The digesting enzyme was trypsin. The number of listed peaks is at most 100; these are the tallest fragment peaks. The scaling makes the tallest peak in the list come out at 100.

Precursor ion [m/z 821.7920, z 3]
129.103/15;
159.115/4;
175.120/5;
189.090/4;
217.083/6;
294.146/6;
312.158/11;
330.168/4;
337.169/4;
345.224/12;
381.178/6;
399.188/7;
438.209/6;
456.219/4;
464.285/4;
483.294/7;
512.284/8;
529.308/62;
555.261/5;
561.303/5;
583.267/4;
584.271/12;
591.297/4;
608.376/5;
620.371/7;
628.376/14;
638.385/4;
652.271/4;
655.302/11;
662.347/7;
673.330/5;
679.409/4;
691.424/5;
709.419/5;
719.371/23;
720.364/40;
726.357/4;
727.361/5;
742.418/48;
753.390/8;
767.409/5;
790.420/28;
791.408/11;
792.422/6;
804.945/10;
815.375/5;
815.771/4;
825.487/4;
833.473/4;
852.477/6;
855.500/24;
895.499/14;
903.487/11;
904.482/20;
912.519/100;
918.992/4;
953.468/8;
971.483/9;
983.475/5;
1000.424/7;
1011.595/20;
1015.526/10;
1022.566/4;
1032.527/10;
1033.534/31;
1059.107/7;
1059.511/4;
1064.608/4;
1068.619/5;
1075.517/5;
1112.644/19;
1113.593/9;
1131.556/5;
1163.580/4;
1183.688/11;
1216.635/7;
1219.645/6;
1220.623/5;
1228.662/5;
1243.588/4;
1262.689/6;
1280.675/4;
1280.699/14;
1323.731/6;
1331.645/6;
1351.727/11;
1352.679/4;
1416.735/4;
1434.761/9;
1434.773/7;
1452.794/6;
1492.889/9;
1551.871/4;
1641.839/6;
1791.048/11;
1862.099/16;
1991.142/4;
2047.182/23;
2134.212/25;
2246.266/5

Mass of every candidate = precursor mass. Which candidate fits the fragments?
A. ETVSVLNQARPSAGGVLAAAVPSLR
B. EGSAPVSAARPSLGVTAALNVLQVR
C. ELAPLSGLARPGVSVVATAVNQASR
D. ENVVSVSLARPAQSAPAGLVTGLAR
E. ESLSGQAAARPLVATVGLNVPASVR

E, namely ESLSGQAAARPLVATVGLNVPASVR. Count the b and y ions that match: 4 for A, 3 for B, 3 for C, 4 for D and 23 for E.

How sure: 99%
Matched peaks: 175.120 y1+; 529.308 y5+; 628.376 y6+; 742.418 y7+; 855.500 y8+; 912.519 y9+; 1011.595 y10+; 1112.644 y11+; 1183.688 y12+; 1492.889 y15+; 1791.048 y18+; 1862.099 y19+; 2047.182 y21+; 2134.212 y22+; 217.083 b2+; 330.168 b3+; 815.375 b9+; 971.483 b10+; 1280.699 b13+; 1351.727 b14+; 1452.794 b15+; 1551.871 b16+; 804.945 b17++; 512.284 y5-NH3+; 895.499 y9-NH3+; 1059.107 y22-NH3++; 312.158 b3-H2O+; 399.188 b4-H2O+; 584.271 b6-H2O+; 655.302 b7-H2O+; 953.468 b10-H2O+; 1262.689 b13-H2O+; 1434.773 b15-H2O+; 767.409 b16-H2O++; 852.477 b18-H2O++; 189.090 a2+; 1323.731 a14+